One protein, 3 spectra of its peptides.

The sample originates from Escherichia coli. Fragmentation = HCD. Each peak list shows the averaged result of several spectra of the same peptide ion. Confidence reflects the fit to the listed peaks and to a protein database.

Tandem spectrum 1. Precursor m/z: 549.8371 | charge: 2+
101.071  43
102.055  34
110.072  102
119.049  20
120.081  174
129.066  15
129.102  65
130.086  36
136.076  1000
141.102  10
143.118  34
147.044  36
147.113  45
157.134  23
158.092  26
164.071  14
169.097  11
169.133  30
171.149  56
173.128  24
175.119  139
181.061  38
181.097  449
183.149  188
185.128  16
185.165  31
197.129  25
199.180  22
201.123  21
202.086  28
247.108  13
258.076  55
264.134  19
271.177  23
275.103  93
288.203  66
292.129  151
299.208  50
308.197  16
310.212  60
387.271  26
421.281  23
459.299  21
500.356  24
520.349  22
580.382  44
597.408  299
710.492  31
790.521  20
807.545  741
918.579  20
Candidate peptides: {"YQPLPLVLR": 0.99}
Peaks accounted for: 175.119 (y1) | 288.203 (y2) | 387.271 (y3) | 500.356 (y4) | 597.408 (y5) | 299.208 (y5 2+) | 710.492 (y6) | 807.545 (y7) | 292.129 (b2) | 158.092 (y1-NH3) | 271.177 (y2-NH3) | 580.382 (y5-NH3) | 790.521 (y7-NH3) | 918.579 (y8-NH3) | 275.103 (b2-NH3) | 264.134 (a2) | 308.197 (internal PLP) | 310.212 (internal PLV) | 421.281 (internal PLPL) | 520.349 (internal PLPLV) | 101.071 (imm. Q) | 136.076 (imm. Y)

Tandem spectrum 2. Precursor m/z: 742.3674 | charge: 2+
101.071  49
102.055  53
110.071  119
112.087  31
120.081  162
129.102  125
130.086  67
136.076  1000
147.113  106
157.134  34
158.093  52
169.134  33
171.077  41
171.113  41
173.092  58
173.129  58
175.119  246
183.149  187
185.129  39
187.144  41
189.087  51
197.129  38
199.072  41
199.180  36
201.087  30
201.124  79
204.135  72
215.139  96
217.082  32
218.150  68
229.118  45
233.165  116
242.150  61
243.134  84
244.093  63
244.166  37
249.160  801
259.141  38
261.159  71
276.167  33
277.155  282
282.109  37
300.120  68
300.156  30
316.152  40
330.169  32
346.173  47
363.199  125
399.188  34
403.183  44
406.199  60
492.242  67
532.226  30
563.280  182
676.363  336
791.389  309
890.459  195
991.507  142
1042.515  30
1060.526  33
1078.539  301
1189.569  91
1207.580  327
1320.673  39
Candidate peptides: {"YLESTVDIAESTR": 0.99}
Peaks accounted for: 175.119 (y1) | 276.167 (y2) | 363.199 (y3) | 492.242 (y4) | 563.280 (y5) | 676.363 (y6) | 791.389 (y7) | 890.459 (y8) | 991.507 (y9) | 1078.539 (y10) | 1207.580 (y11) | 1320.673 (y12) | 277.155 (b2) | 406.199 (b3) | 158.093 (y1-NH3) | 346.173 (y3-NH3) | 330.169 (y6-NH3 2+) | 1060.526 (y10-H2O) | 1189.569 (y11-H2O) | 249.160 (a2) | 157.134 (internal IA-CO) | 171.077 (internal ST-H2O) | 173.092 (internal AE-CO) | 173.129 (internal TV-CO) | 185.129 (internal IA) | 189.087 (internal ST) | 199.072 (internal ES-H2O) | 201.087 (internal AE) | 201.124 (internal TV) | 215.139 (internal LE-CO) | 217.082 (internal ES) | 229.118 (internal DI) | 243.134 (internal LE) | 300.156 (internal DIA) | 316.152 (internal TVD) | 403.183 (internal STVD) | 102.055 (imm. E) | 112.087 (imm. R-NH3) | 136.076 (imm. Y)

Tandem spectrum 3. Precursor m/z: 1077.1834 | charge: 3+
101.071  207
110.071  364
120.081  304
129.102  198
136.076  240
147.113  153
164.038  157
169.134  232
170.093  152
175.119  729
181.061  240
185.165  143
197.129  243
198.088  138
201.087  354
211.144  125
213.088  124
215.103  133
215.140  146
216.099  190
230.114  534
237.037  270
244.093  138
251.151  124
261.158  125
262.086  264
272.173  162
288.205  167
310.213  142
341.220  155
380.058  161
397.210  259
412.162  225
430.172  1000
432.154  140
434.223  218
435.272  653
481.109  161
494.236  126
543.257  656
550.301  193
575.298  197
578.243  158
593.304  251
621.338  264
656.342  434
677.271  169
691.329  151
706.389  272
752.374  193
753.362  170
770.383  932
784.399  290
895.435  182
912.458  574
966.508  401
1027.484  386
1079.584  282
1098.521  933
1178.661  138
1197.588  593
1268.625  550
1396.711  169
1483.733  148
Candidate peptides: {"EYHLLNPVIVDCT(hex)SSQAVADQYADFLR": 0.99}
Peaks accounted for: 175.119 (y1) | 288.205 (y2) | 435.272 (y3) | 550.301 (y4) | 621.338 (y5) | 784.399 (y6) | 912.458 (y7) | 1027.484 (y8) | 1098.521 (y9) | 1197.588 (y10) | 1268.625 (y11) | 1483.733 (y13) | 430.172 (b3) | 543.257 (b4) | 656.342 (b5) | 770.383 (b6) | 434.223 (b7 2+) | 966.508 (b8) | 1079.584 (b9) | 1178.661 (b10) | 1396.711 (b12) | 895.435 (y7-NH3) | 412.162 (b3-H2O) | 752.374 (b6-H2O) | 753.362 (b6-NH3) | 169.134 (internal PV-CO) | 197.129 (internal PV) | 198.088 (internal SQ-H2O) | 215.103 (internal VD) | 216.099 (internal SQ) | 244.093 (internal DQ) | 251.151 (internal HL) | 261.158 (internal FL) | 310.213 (internal PVI) | 341.220 (internal LLN) | 101.071 (imm. Q) | 110.071 (imm. H) | 120.081 (imm. F) | 136.076 (imm. Y)

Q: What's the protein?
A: Bifunctional aspartokinase/homoserine dehydrogenase 1 (thrA, P00561).

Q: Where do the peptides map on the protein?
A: YLESTVDIAESTR (160-172), EYHLLNPVIVDCTSSQAVADQYADFLR (543-569), YQPLPLVLR (785-793).

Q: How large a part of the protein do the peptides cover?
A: Of 820 residues, they cover 49 (6%).